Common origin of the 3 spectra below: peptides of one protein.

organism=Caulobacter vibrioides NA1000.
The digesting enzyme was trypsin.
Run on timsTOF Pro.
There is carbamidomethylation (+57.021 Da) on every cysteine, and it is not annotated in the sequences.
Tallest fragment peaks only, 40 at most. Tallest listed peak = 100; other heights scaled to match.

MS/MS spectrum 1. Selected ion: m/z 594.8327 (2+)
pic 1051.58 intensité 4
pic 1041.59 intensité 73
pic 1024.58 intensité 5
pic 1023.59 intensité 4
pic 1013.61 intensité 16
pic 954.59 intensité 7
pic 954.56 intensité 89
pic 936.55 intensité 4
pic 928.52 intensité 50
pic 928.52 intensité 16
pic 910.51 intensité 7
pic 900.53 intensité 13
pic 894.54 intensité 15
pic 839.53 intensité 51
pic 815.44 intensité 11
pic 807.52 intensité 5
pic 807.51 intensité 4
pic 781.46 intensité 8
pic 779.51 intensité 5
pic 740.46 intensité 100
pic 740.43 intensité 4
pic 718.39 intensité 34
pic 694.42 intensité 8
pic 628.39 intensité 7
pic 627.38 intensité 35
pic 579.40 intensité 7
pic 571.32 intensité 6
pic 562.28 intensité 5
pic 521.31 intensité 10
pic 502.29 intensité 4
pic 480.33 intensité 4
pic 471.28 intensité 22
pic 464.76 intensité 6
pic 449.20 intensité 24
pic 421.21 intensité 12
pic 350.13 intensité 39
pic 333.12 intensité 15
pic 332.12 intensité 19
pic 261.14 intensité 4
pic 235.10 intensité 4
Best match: FSDVIRPLIE
Assignment confidence: firm, 99%
Assigned peaks:
- y2, 261.14
- y4, 471.28
- y5, 627.38
- y6, 740.46
- y7, 839.53
- y8, 954.56
- b2, 235.10
- b3, 350.13
- b4, 449.20
- b5, 562.28
- b6, 718.39
- b7, 815.44
- b8, 928.52
- b8^2, 464.76
- b9, 1041.59
- b9^2, 521.31
- y8-H2O, 936.55
- b3-H2O, 332.12
- b8-H2O, 910.51
- b9-H2O, 1023.59
- b9-NH3, 1024.58
- a4, 421.21
- a8, 900.53
- a9, 1013.61

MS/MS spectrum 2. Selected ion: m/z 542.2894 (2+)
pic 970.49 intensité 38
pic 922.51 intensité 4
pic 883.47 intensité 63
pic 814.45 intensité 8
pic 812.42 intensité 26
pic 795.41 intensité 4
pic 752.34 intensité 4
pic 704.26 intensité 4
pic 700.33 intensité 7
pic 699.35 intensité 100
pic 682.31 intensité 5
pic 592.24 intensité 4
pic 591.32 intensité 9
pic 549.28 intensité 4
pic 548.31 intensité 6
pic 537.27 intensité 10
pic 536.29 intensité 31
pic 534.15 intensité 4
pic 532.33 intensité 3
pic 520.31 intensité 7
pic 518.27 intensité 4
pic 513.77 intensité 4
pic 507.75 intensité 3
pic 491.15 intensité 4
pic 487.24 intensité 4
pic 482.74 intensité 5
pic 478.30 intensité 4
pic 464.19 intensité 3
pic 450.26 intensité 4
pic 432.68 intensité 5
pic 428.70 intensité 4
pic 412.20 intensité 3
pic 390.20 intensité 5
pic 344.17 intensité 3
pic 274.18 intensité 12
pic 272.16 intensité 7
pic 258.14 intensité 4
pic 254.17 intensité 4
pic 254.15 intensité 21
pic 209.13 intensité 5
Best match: LSALYFDVR
Assignment confidence: firm, 99%
Assigned peaks:
- y2, 274.18
- y4, 536.29
- y5, 699.35
- y6, 812.42
- y7, 883.47
- y8, 970.49
- b3, 272.16
- b5, 548.31
- y4-H2O, 518.27
- y5-NH3, 682.31
- y6-NH3, 795.41
- b3-H2O, 254.15
- a5, 520.31

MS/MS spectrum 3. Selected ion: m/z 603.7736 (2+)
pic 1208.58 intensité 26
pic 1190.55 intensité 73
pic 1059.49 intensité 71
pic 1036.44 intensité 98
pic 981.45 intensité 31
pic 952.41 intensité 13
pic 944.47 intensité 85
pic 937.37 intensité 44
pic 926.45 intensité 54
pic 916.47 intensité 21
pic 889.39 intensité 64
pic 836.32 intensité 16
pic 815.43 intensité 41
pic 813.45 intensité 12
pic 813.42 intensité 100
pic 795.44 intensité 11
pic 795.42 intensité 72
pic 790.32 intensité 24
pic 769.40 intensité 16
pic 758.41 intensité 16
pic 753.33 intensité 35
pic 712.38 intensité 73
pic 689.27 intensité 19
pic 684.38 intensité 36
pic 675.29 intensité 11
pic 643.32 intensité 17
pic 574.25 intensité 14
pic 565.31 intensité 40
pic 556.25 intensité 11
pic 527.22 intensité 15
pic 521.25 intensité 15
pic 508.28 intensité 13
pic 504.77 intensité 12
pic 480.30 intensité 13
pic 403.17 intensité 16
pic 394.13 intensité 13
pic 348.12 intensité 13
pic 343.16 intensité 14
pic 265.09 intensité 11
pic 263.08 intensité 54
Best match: AVVTHGFTMDE
Assignment confidence: firm, 99%
Assigned peaks:
- y2, 263.08
- y3, 394.13
- y7, 836.32
- y8, 937.37
- y9, 1036.44
- b5, 508.28
- b6, 565.31
- b7, 712.38
- b8, 813.42
- b9, 944.47
- b10, 1059.49
- b8-H2O, 795.42
- b9-H2O, 926.45
- a7, 684.38
- a9, 916.47
- TMD internal, 348.12

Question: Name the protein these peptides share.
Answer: Isoleucine--tRNA ligase (ileS, Q9AAA5).

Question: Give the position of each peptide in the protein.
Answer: AVVTHGFTMDE (628-638), FSDVIRPLIE (748-757), LSALYFDVR (763-771).

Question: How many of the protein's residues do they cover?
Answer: 30 of 969 residues (3%).